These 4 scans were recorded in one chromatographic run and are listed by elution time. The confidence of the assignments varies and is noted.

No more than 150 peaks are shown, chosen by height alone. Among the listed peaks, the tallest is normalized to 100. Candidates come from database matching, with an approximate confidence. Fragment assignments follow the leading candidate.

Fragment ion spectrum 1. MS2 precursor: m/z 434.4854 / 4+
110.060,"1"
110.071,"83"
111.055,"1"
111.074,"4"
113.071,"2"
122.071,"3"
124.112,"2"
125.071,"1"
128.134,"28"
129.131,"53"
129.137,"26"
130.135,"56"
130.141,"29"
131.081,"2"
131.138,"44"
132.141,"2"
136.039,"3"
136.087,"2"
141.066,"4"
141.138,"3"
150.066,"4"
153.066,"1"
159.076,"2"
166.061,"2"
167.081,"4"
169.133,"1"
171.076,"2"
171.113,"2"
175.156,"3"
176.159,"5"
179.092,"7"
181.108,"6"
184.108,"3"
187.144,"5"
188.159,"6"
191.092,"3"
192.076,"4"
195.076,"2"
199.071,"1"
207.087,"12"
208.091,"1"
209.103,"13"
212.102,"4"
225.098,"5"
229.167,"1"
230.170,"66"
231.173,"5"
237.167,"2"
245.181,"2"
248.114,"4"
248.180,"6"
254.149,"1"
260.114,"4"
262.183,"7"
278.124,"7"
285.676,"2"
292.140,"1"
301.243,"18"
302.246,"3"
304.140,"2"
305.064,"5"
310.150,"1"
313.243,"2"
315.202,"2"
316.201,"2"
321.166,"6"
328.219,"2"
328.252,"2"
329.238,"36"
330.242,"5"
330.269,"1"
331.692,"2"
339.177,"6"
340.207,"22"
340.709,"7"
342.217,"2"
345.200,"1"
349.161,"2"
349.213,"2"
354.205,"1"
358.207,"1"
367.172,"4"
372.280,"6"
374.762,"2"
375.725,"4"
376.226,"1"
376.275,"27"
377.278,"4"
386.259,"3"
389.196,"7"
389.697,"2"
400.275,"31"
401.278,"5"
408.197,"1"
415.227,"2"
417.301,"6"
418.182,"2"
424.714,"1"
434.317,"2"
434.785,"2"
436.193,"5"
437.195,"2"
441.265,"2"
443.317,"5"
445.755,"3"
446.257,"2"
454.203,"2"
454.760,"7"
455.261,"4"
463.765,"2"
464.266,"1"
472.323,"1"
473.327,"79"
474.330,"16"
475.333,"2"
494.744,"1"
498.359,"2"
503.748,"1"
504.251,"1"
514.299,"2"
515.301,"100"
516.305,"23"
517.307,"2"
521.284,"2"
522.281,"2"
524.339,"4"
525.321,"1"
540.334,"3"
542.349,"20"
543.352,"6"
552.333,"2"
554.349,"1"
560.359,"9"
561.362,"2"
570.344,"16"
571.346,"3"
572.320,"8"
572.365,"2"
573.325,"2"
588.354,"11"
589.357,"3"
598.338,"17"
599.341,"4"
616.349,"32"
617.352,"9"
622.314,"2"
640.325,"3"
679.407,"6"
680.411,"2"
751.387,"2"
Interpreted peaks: y1 at 376.275; y2 at 473.327; y2(2+) at 237.167; y3 at 640.325; y4(2+) at 389.196; y5(2+) at 424.714; y7(2+) at 503.748; b1 at 329.238; b2 at 400.275; b3 at 515.301; b4 at 616.349; y3-H3PO4 at 542.349; y3-H2O at 622.314; y4-H3PO4 at 679.407; y4-H3PO4(2+) at 340.207; y5-H3PO4(2+) at 375.725; y7-H3PO4(2+) at 454.760; y7-H2O(2+) at 494.744; b4-H2O at 598.338; a1 at 301.243; a2 at 372.280; a4 at 588.354; int GT-CO at 131.081; int GT-H2O at 141.066; int GT at 159.076; int LG at 171.113; int AH-CO at 181.108; int AH at 209.103; int TAH-H2O at 292.140; int HS[Phospho] at 305.064; int TAH at 310.150; int GTAH at 367.172; immonium H at 110.071; whole tag at 230.170; reporter ion at 128.134; reporter ion at 129.131; reporter ion at 129.137; reporter ion at 130.135; reporter ion at 130.141; reporter ion at 131.138; immonium H+i at 111.074; reporter ion+i at 132.141; whole tag+i at 231.173; a1+i at 302.246; b1+i at 330.242; y4-H3PO4(2+)+i at 340.709; y5-H3PO4(2+)+i at 376.226; y1+i at 377.278; y4(2+)+i at 389.697; b2+i at 401.278; y7-H3PO4(2+)+i at 455.261; y2+i at 474.330; y2+2i at 475.333; y7(2+)+i at 504.251; b3+i at 516.305; b3+2i at 517.307; y3-H3PO4+i at 543.352; a4+i at 589.357; b4-H2O+i at 599.341; b4+i at 617.352; y4-H3PO4+i at 680.411
Hits:
- [TMT6plex]-VADTLGTAHS[Phospho]PK[TMT6plex]: almost certain, 99%
Modifications: a TMT 6/10/11-plex tag on the N-terminus, phosphorylation on S10 and a TMT 6/10/11-plex tag on K12; Elemental formula: C67[13C]8H126N17[15N]2O25P; Calculated mass: 1733.9119 Da; Protein: Probable E3 ubiquitin-protein ligase IRF2BPL (IRF2BPL, Q9H1B7); Organism: Homo sapiens; Cleavage: one end was not made by the enzyme

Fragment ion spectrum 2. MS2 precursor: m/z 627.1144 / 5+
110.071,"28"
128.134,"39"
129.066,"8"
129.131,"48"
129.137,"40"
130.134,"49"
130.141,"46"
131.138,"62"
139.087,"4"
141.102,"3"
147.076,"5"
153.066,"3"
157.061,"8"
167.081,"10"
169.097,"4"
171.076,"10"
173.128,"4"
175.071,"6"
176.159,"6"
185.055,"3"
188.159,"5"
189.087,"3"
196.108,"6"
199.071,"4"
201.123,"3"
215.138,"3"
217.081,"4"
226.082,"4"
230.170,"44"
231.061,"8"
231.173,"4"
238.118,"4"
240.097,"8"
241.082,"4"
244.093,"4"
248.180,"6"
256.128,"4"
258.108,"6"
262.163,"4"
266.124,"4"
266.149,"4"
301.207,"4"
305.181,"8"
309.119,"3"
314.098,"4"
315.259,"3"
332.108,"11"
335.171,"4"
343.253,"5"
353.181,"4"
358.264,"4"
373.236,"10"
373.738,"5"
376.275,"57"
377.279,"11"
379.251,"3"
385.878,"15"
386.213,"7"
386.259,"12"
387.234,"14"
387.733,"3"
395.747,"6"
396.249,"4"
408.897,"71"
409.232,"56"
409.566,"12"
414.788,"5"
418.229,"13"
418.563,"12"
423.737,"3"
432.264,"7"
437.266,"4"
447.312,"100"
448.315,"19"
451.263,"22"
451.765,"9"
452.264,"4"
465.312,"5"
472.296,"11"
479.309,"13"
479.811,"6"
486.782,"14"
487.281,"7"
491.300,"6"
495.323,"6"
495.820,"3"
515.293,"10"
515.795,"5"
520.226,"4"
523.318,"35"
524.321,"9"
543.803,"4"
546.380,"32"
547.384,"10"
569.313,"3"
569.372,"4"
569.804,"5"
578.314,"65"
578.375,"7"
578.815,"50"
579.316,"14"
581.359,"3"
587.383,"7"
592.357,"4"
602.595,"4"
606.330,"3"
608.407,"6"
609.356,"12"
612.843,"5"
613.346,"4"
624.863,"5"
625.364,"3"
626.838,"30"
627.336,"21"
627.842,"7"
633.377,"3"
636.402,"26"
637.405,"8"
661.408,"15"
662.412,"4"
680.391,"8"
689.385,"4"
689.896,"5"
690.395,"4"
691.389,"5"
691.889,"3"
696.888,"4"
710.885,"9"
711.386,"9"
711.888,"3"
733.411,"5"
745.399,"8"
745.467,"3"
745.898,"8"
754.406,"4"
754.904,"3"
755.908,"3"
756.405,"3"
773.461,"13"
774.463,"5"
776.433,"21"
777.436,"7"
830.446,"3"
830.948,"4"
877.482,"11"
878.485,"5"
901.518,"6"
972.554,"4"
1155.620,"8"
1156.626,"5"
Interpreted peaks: y1 at 376.275; y2 at 447.312; y3 at 546.380; y4 at 661.408; y5 at 776.433; y6 at 877.482; b2 at 386.259; b3 at 523.318; b3(2+) at 262.163; b4 at 636.402; b5 at 773.461; b5(2+) at 387.234; b6 at 901.518; b6(2+) at 451.263; b7 at 972.554; b7(2+) at 486.782; b8(2+) at 515.293; b9(2+) at 543.803; b10-H3PO4 at 1155.620; b10-H3PO4(2+) at 578.314; b13-H3PO4(2+) at 710.885; b14-H3PO4(2+) at 754.406; a2 at 358.264; a3 at 495.323; a4 at 608.407; a5 at 745.467; int AG at 129.066; int PA-CO at 141.102; int SS-CO at 147.076; int SS-H2O at 157.061; int PA at 169.097; int ST-H2O at 171.076; int SL-CO at 173.128; int SS at 175.071; int ST at 189.087; int TN[Deamidated]-H2O at 199.071; int SL at 201.123; int LT at 215.138; int TN[Deamidated] at 217.081; int N[Deamidated]D at 231.061; int PAS-H2O at 238.118; int PAS at 256.128; int HQ at 266.124; int PPA at 266.149; int TN[Deamidated]D-H2O at 314.098; int TN[Deamidated]D at 332.108; int PPAS at 353.181; immonium H at 110.071; whole tag at 230.170; reporter ion at 128.134; reporter ion at 129.131; reporter ion at 129.137; reporter ion at 130.134; reporter ion at 130.141; reporter ion at 131.138; whole tag+i at 231.173; y1+i at 377.279; b5(2+)+i at 387.733; y2+i at 448.315; b6(2+)+i at 451.765; b6(2+)+2i at 452.264; b7(2+)+i at 487.281; b8(2+)+i at 515.795; b3+i at 524.321; y3+i at 547.384; b10-H3PO4(2+)+i at 578.815; b10-H3PO4(2+)+2i at 579.316; b4+i at 637.405; y4+i at 662.412; b13-H3PO4(2+)+i at 711.386; b13-H3PO4(2+)+2i at 711.888; b14-H3PO4(2+)+i at 754.904; b5+i at 774.463; y5+i at 777.436; y6+i at 878.485; b10-H3PO4+i at 1156.626
Hits:
- [TMT6plex]-GVHIHQAGGS[Phospho]PPASSTSSSSLTN[Deamidated]DVAK[TMT6plex]: highly likely, 90%
Modifications: a TMT 6/10/11-plex tag on the N-terminus, phosphorylation on S10, deamidation on N23 and a TMT 6/10/11-plex tag on K27; Elemental formula: C123[13C]8H214N35[15N]2O49P; Calculated mass: 3130.5338 Da; Protein: Regulatory-associated protein of mTOR (RPTOR, Q8N122); Organism: Homo sapiens

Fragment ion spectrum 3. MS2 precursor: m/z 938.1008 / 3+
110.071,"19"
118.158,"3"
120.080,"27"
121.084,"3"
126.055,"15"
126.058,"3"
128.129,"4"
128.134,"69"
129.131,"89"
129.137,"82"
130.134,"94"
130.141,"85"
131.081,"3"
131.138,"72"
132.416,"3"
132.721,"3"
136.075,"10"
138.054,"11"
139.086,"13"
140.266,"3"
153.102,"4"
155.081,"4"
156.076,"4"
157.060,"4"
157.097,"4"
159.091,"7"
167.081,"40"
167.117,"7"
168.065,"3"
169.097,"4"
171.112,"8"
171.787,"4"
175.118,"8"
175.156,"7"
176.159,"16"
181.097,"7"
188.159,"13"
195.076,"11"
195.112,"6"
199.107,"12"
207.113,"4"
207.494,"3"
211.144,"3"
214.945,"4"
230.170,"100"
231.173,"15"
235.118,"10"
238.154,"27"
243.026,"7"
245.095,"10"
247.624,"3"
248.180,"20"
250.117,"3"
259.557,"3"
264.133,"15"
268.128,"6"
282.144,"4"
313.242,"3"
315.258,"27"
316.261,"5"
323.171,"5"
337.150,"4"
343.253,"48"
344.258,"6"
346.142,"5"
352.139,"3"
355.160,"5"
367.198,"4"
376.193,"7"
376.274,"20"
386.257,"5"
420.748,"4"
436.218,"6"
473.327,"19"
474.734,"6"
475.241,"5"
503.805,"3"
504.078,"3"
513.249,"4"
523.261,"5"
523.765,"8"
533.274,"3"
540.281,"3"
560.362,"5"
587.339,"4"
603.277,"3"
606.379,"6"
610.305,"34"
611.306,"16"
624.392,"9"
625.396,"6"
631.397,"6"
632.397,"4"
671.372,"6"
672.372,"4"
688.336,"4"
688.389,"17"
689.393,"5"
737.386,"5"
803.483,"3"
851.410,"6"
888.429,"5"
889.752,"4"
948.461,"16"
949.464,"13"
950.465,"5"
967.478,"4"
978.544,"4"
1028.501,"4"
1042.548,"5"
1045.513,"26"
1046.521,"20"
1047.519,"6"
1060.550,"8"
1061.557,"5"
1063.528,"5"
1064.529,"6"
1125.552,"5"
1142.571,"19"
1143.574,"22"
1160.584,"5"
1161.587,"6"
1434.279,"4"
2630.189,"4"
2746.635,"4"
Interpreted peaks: y1 at 175.118; y3 at 376.193; y4 at 513.249; y5 at 610.305; b1 at 343.253; b3 at 587.339; b4 at 688.389; b8 at 1060.550; y8-H3PO4 at 851.410; y9-H3PO4 at 948.461; y9-H3PO4(2+) at 474.734; y10-H3PO4 at 1045.513; y10-H3PO4(2+) at 523.261; y11-H3PO4 at 1142.571; b4-CH4SO at 624.392; b8-H2O at 1042.548; a1 at 315.258; int PM[Oxidation]T at 346.142; int PPTA at 367.198; immonium H at 110.071; immonium F at 120.080; whole tag at 230.170; reporter ion at 128.129; reporter ion at 128.134; reporter ion at 129.131; reporter ion at 129.137; reporter ion at 130.134; reporter ion at 130.141; reporter ion at 131.138; immonium F+i at 121.084; whole tag+i at 231.173; a1+i at 316.261; b1+i at 344.258; y10-H3PO4(2+)+i at 523.765; y5+i at 611.306; b4-CH4SO+i at 625.396; b4+i at 689.393; y9-H3PO4+i at 949.464; y9-H3PO4+2i at 950.465; y10-H3PO4+i at 1046.521; y10-H3PO4+2i at 1047.519; b8+i at 1061.557; y11-H3PO4+i at 1143.574
Hits:
- [TMT6plex]-IPM[Oxidation]TPTSSFVS[Phospho]PPPPTAS[Phospho]PHSNR picked at isotope +2: more likely than not, 75%
- [TMT6plex]-IPM[Oxidation]TPTSSFVS[Phospho]PPPPT[Phospho]ASPHSNR picked at isotope +2: less likely, 10%
- anything else: less likely, 15%
The peaks do not settle the modification site.
Protein: Interferon regulatory factor 2-binding protein 2 (IRF2BP2, Q7Z5L9); Organism: Homo sapiens

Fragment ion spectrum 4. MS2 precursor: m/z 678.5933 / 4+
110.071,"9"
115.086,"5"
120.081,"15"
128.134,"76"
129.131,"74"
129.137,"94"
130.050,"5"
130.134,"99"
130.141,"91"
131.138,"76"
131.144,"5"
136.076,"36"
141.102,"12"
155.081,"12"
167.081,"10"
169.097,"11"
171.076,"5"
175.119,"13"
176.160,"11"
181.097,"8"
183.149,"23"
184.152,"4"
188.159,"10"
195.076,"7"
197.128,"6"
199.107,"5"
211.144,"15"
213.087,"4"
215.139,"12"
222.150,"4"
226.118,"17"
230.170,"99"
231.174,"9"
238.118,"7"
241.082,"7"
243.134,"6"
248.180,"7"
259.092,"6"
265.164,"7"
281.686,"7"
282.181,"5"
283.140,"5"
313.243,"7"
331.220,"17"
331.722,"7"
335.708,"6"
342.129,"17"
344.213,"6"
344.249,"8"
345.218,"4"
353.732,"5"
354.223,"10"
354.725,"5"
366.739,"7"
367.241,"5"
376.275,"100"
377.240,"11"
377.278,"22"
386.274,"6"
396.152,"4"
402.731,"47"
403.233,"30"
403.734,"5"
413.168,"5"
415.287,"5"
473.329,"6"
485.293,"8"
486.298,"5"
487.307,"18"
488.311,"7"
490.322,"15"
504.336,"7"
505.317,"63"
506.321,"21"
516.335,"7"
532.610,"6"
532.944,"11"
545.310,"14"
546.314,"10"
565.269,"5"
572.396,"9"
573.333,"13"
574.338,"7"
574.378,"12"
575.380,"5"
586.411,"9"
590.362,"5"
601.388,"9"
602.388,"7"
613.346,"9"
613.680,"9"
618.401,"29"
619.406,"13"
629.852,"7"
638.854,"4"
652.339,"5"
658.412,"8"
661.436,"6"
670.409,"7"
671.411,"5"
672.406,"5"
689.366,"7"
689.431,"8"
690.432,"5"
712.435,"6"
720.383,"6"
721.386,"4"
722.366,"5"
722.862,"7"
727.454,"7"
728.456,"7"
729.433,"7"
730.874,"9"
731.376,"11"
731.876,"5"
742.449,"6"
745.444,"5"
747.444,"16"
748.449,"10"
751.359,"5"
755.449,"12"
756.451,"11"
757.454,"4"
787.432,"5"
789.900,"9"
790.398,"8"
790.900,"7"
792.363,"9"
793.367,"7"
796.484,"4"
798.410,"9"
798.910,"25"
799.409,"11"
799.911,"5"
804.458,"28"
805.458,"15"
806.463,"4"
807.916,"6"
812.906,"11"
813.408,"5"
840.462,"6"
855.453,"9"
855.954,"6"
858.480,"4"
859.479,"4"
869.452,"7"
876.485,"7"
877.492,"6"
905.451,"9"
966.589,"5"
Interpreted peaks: y1 at 376.275; y2 at 505.317; y3 at 618.401; y4 at 747.444; y5 at 876.485; b1 at 386.274; b2(2+) at 222.150; b3 at 590.362; b4 at 689.431; b5 at 804.458; b5(2+) at 402.731; b11(2+) at 751.359; y2-H2O at 487.307; y4-H2O at 729.433; y5-H2O at 858.480; b3-NH3 at 573.333; b5-NH3 at 787.432; b12-H3PO4(2+) at 730.874; a4 at 661.436; immonium F at 120.081; immonium Y at 136.076; whole tag at 230.170; reporter ion at 128.134; reporter ion at 129.131; reporter ion at 129.137; reporter ion at 130.134; reporter ion at 130.141; reporter ion at 131.138; reporter ion at 131.144; whole tag+i at 231.174; y1+i at 377.278; b5(2+)+i at 403.233; b5(2+)+2i at 403.734; y2-H2O+i at 488.311; y2+i at 506.321; b3-NH3+i at 574.338; y3+i at 619.406; b4+i at 690.432; b12-H3PO4(2+)+i at 731.376; b12-H3PO4(2+)+2i at 731.876; y4+i at 748.449; b5+i at 805.458; b5+2i at 806.463; y5-H2O+i at 859.479; y5+i at 877.492
Hits:
- [TMT6plex]-RGFVN[Deamidated]GS[Phospho]RESTGYLEELEK[TMT6plex] picked at isotope +1: highly likely, 90%
Modifications: a TMT 6/10/11-plex tag on the N-terminus, deamidation on N5, phosphorylation on S7 and a TMT 6/10/11-plex tag on K19; Elemental formula: C109[13C]8H187N28[15N]2O41P; Calculated mass: 2709.3417 Da; Protein: Adenomatous polyposis coli protein (APC, P25054); Organism: Homo sapiens

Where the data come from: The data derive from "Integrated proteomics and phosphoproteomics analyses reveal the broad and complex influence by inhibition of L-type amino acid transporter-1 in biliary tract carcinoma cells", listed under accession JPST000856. Taxon: Homo sapiens. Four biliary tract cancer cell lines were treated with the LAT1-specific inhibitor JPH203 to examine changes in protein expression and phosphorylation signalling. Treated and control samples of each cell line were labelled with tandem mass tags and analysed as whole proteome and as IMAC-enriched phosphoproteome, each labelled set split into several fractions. The sample: strain: KKU-100; material: biliary tract cancer cells; extract: IMAC phosphopeptide enrichment. Proteolytic enzyme: trypsin. The instrument was Q Exactive.